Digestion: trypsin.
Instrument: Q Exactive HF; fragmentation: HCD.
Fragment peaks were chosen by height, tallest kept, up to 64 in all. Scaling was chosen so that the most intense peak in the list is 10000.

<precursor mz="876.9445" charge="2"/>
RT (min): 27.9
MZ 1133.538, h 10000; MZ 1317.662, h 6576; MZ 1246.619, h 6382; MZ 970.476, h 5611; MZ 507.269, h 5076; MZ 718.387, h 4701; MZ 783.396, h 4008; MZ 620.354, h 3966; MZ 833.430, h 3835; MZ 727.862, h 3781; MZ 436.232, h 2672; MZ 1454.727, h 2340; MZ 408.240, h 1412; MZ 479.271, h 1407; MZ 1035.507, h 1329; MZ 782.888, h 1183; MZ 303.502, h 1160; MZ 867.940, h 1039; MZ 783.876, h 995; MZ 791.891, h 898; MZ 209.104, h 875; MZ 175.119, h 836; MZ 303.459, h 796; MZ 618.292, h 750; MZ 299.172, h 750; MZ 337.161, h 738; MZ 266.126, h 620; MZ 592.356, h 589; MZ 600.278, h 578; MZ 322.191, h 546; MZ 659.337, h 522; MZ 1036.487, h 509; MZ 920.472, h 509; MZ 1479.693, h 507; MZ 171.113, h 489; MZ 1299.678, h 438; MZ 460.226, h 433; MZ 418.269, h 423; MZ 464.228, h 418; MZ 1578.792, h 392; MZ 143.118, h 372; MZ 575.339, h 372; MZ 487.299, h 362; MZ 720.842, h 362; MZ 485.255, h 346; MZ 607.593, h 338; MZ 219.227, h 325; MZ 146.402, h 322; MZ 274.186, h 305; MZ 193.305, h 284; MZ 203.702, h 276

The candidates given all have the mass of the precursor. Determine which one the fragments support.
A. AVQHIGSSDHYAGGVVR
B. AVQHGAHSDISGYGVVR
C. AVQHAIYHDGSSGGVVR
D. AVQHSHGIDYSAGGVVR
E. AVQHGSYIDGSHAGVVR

Pick C, AVQHAIYHDGSSGGVVR.

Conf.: very strong
Fragment assignments: 143.118 is a2 | 171.113 is b2 | 175.119 is y1 | 209.104 is internal-HA | 266.126 is internal-QH | 274.186 is y2 | 299.172 is b3 | 322.191 is internal-HAI | 337.161 is internal-QHA | 408.240 is a4 | 436.232 is b4 | 479.271 is a5 | 485.255 is internal-HAIY | 487.299 is y5 | 507.269 is b5 | 592.356 is a6 | 620.354 is b6 | 659.337 is y13++ | 718.387 is y8 | 727.862 is y14++ | 782.888 is y15-H2O++ | 791.891 is y15++ | 867.940 is precursor-H2O++ | 920.472 is b8 | 970.476 is y10 | 1035.507 is b9 | 1133.538 is y11 | 1246.619 is y12 | 1317.662 is y13 | 1454.727 is y14 | 1479.693 is b15 | 1578.792 is b16